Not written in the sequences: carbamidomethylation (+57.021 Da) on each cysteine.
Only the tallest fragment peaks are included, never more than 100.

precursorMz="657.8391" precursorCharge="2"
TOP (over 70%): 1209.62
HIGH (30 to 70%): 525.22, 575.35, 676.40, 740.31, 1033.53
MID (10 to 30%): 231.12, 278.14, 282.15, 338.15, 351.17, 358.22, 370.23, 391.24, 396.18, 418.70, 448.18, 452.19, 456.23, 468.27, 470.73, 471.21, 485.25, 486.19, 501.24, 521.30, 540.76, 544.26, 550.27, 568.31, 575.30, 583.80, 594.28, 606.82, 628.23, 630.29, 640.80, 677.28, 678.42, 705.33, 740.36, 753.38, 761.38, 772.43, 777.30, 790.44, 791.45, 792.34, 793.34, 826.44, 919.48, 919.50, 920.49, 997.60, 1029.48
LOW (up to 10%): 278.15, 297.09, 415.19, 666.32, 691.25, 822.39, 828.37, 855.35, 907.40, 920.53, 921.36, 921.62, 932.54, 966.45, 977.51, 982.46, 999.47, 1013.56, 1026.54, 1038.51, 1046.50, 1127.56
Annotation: y2 = 278.15, y3 = 391.24, y5 = 575.35, y6 = 676.40, y7 = 790.44, y8 = 919.50, y9 = 1033.53, b3 = 282.15, b4 = 396.18, b5 = 525.22, b7 = 740.31, y7-H2O = 772.43, b8-H2O = 793.34, b9-NH3 = 907.40
Best candidate: (-17.03)-QAVNENTALLMK, very high, 99%
Modified residues: cyclisation to pyroglutamate on the N-terminus
Chemical formula: C56H95N15O19S
Precursor error: -1.0 ppm
Intensity explained: 27%
Bond coverage: 7 of 11
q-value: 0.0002
Protein: L-seryl-tRNA(Sec) selenium transferase (selA, P0A822)
Protein positions: 213-224
Observed mass: 1313.664 Da
Order not fixed by the main ion series: Q1-V3, A8-L9, M11-K12

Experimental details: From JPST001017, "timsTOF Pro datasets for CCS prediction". The biological source of the sample is Escherichia coli. Conditions of this sample: run type: fraction series; extract: tryptic digest, SCX StageTip fractionation; fraction: SCX fraction 2. The proteins were cleaved with trypsin. Spectra were acquired on timsTOF Pro.